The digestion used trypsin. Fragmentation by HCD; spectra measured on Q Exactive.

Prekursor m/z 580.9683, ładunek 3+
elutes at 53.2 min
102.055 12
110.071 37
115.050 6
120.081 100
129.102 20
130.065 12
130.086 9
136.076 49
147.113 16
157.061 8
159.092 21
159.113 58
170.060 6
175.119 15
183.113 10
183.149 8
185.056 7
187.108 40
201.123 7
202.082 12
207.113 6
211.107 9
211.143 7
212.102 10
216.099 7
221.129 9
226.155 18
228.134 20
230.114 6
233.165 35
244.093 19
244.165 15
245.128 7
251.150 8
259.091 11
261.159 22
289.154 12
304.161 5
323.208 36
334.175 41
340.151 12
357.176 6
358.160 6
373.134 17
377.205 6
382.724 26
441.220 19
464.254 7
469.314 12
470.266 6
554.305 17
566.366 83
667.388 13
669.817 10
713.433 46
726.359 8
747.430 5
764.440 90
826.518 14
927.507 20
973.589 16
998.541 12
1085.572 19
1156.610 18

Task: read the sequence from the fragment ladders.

Neutral precursor mass: 1739.883 Da, from m/z 580.9683 at charge 3+.

y series | from C-terminus | start H2O + H+ (19.018):
y1 175.119: +156.101 = R
y2 304.161: +129.042 = E
y3 441.220: +137.059 = H
y4 554.305: +113.085 = L/I
y5 667.388: +113.083 = L/I
y6 764.440: +97.052 = P
y7 927.507: +163.067 = Y
y8 998.541: +71.034 = A
y9 1085.572: +87.031 = S
y10 1156.610: +71.038 = A
Step from the last y ion to MH+: 584.28 = a gap, left open

Series: b; read from: N-terminus; start: a proton (1.007):
b2 228.134: +227.127 = a mass that would fit A + R, or L/I + N, or Q + V
b3 357.176: +129.042 = E

Joining the ladders at b 357.176 and y 1156.610: 228.11 = a mass that would fit D + L/I, or E + V, or M + P

Partial sequence: <227.127>E<228.11>ASAYPLLHER. L stands for leucine or isoleucine, which have the same mass.

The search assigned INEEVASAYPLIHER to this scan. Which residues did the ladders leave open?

IN weighs 227.127, for the gap of 227.127.
EV weighs 228.111, for the gap of 228.11.
Whole peptide: calculated 1739.884 Da, measured 1739.883.

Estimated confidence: 99%
Identified fragments: immonium E = 102.055, immonium H = 110.071, immonium Y = 136.076, y1+ = 175.119, b2-NH3+ = 211.107, ASA-H2O internal = 212.102, b2+ = 228.134, ASA internal = 230.114, y2+ = 304.161, b3-NH3+ = 340.151, b3+ = 357.176, EEV internal = 358.160, NEE internal = 373.134, y6++ = 382.724, y3+ = 441.220, y7++ = 464.254, y4+ = 554.305, y5+ = 667.388, y6+ = 764.440, y7+ = 927.507, y8+ = 998.541, y9+ = 1085.572, y10+ = 1156.610